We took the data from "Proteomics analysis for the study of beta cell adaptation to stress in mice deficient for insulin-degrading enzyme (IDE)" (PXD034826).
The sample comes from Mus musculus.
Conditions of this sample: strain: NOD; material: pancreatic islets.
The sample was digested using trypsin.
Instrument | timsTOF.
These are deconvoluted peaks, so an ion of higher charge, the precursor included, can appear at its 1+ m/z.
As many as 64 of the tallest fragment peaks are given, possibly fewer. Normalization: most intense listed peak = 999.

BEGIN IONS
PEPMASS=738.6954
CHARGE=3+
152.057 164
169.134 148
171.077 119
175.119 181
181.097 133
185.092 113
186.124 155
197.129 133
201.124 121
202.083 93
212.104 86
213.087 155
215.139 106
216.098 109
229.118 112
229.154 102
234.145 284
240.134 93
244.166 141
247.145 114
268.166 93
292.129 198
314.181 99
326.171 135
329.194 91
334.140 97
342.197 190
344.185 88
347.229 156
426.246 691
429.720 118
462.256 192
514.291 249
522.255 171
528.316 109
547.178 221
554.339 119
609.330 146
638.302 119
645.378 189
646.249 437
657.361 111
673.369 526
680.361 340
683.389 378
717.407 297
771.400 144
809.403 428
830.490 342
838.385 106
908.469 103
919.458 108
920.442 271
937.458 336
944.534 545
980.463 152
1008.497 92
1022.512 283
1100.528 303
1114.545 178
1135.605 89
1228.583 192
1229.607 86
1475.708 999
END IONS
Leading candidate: [+57.0215]-KQTIENSQGAYQEAFDISK (leaning); alternatively K[+57.0215]QTIENSQGAYQEAFDISK (doubtful)
Protein match: 14-3-3 protein theta (Ywhaq, P68254)
Measured neutral mass: 2213.064 Da
Matched peaks (best match):
234.145 → y_2 +SK
347.229 → y_3 +I
462.256 → y_4 +D
609.330 → y_5 +F
680.361 → y_6 +A
809.403 → y_7 +E
937.458 → y_8 +Q
1100.528 → y_9 +Y
1228.583 → y_11 +GA
186.124 → b_1 +[+57.0215]-K
314.181 → b_2 +Q
528.316 → b_4 +TI
657.361 → b_5 +E
771.400 → b_6 +N
429.720 → b_7 2+ +S
522.255 → b_9 2+ +QG
1114.545 → b_10 +A
919.458 → y_8-H2O
920.442 → y_8-NH3
292.129 → internal GAY
326.171 → internal TIE-H2O
334.140 → internal AFD
344.185 → internal TIE